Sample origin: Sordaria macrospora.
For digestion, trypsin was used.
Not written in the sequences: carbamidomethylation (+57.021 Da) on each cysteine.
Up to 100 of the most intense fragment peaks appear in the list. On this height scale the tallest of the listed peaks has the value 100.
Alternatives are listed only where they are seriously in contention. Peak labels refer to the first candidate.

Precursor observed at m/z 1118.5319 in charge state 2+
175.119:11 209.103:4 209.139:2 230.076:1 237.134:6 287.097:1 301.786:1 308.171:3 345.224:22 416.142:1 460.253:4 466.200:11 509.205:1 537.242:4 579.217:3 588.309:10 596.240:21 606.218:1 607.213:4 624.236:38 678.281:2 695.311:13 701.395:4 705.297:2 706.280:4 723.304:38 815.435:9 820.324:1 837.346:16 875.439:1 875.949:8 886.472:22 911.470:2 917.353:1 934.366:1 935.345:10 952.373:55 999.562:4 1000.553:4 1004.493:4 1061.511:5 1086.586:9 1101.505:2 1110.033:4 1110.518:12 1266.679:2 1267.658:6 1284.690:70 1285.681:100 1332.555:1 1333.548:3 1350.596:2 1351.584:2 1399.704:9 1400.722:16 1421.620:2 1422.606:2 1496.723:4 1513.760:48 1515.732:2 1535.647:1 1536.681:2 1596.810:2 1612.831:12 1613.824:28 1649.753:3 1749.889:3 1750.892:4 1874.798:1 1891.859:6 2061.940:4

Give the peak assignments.
175.119 y1; 345.224 y3; 460.253 y4; 588.309 y5; 701.395 y6; 815.435 y7; 886.472 y8; 999.562 y9; 1086.586 y10; 1284.690 y12; 1399.704 y13; 1513.760 y14; 1612.831 y15; 1749.889 y16; 875.439 y16^2+; 230.076 b2; 287.097 b3; 416.142 b4; 624.236 b6; 723.304 b7; 837.346 b8; 952.373 b9; 1350.596 b13; 1421.620 b14; 1535.647 b15; 1891.859 b18; 2061.940 b20; 1266.679 y12-H2O; 1267.658 y12-NH3; 1496.723 y14-NH3; 606.218 b6-H2O; 607.213 b6-NH3; 705.297 b7-H2O; 706.280 b7-NH3; 820.324 b8-NH3; 934.366 b9-H2O; 935.345 b9-NH3; 1333.548 b13-NH3; 1874.798 b18-NH3; 596.240 a6; 695.311 a7; 1110.033 precursor-NH3^2+; 209.103 int. AH; 209.139 int. HV-CO; 237.134 int. HV; 308.171 int. AHV; 466.200 int. HVND; 1750.892 y16 isotope

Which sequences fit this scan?
DNGEAHVNDPTSIANIQDAVR (confident, 99%)

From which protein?
Glutamate synthase [NADH] (SMACR_02431, A0A8S8ZNE8), residues 865 to 885.